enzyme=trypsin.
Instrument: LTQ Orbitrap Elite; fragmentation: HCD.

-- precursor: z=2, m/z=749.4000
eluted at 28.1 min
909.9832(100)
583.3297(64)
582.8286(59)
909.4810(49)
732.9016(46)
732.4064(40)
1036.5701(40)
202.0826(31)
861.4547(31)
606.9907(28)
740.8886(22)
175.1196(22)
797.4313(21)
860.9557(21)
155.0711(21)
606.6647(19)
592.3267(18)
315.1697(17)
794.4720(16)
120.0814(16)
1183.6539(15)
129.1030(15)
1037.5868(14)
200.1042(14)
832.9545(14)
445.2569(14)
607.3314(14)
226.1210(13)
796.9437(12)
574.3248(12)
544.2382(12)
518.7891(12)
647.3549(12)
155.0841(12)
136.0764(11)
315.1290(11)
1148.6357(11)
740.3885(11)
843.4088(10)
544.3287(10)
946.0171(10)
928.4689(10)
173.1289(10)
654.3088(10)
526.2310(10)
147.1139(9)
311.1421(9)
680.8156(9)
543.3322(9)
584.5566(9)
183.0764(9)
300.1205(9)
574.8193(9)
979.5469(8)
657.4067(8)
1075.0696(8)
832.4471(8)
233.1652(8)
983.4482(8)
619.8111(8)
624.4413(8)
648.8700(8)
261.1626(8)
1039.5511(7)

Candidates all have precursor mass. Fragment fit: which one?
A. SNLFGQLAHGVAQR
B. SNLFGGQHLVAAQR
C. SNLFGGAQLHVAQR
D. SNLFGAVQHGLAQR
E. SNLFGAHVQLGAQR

Choice B, SNLFGGQHLVAAQR. Matching b and y ions: 9 for A, 13 for B, 9 for C, 10 for D and 10 for E.

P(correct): 99%
Fragment ions:
ion	m/z
y1	175.12
y4	445.26
y5	544.33
y6	657.41
y7	794.47
y9	979.55
y10	1036.57
y10++	518.79
y11	1183.65
y11++	592.33
y12++	648.87
b2	202.08
b3	315.17
p-H2O++	740.39
p-NH3++	740.89
immonium F	120.08